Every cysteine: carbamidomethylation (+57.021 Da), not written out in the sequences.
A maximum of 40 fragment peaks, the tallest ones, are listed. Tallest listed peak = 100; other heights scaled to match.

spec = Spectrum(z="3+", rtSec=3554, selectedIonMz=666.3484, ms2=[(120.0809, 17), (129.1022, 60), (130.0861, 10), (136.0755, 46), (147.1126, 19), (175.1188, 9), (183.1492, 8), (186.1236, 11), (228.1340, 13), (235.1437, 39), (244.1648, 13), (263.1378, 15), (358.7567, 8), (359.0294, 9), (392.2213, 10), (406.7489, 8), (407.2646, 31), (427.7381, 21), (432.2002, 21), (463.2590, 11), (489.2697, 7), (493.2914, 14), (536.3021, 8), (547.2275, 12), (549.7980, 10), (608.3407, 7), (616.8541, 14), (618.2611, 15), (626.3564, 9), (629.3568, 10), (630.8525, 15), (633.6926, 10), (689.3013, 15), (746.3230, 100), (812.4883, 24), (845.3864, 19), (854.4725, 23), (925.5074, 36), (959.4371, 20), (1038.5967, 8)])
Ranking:
1. KSVVTNPGAALNVGAADCPR | 99%
Modifications: only the fixed ones
Formula: C83H141N27O28S
Theoretical neutral mass: 1996.0160 Da
Error: +3.7 ppm
Matched intensity: 47%
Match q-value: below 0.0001
Neutral mass: 1996.023 Da
Peak assignments:
175.1188	y1
228.1340	internal-LN
392.2213	b8++
427.7381	b9++
432.2002	y3
463.2590	b10++
547.2275	y4
618.2611	y5
626.3564	b13++
629.3568	b6
689.3013	y6
746.3230	y7
845.3864	y8
854.4725	b9
925.5074	b10
959.4371	y9
1038.5967	b11

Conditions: The sample was taken from Marchantia polymorpha. Thalli with rhizoids ground, urea/DTT extraction, chloroform-methanol precipitation, trypsin digest; pooled library SCX StageTip fractionation; EASY-nLC 1200 C18 nanoLC, Q Exactive Plus, data-dependent Top15 HCD. Sample conditions: run type: fraction series; material: thallus with rhizoids; pooled conditions: Tak-1, Tak-2, Mpfer-1, Mpmri-1; extract: strong cation exchange fractionation; fraction: SCX fraction 8. The digesting enzyme was trypsin. MS2 spectra: HCD, acquired on Q Exactive Plus.